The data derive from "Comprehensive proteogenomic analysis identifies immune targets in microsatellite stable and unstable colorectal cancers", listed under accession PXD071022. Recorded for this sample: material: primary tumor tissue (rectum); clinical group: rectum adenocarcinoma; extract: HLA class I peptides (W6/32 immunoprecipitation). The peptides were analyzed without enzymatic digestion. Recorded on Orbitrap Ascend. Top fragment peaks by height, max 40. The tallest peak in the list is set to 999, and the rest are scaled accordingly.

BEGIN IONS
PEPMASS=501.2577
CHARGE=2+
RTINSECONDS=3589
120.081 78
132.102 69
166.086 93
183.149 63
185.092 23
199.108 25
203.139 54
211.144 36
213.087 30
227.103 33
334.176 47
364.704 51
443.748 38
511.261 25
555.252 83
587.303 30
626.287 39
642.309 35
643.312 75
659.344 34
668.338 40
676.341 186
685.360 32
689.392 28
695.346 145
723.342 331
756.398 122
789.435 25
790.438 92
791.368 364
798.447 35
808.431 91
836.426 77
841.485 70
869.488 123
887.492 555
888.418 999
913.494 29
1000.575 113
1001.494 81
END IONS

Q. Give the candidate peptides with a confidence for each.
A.
1. LPDARDPAF: 99%

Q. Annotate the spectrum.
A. 120.08 = imm(F) | 166.09 = y1 | 183.15 = a2 | 185.09 = internal-PD-CO | 211.14 = b2 | 213.09 = internal-PD | 334.18 = y3 | 555.25 = internal-PDARD | 668.34 = b6 | 676.34 = y6 | 791.37 = y7 | 808.43 = a8 | 836.43 = b8 | 888.42 = y8

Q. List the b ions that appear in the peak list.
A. b2, b6 and b8.

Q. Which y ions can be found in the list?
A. y1, y3, y6, y7 and y8.

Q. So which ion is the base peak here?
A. m/z 888.418, ion y8, the last 8 residues (PDARDPAF), charge 1+.

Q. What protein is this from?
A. Lysosome-associated membrane glycoprotein 1 (LAMP1, P11279), residues 310 to 318.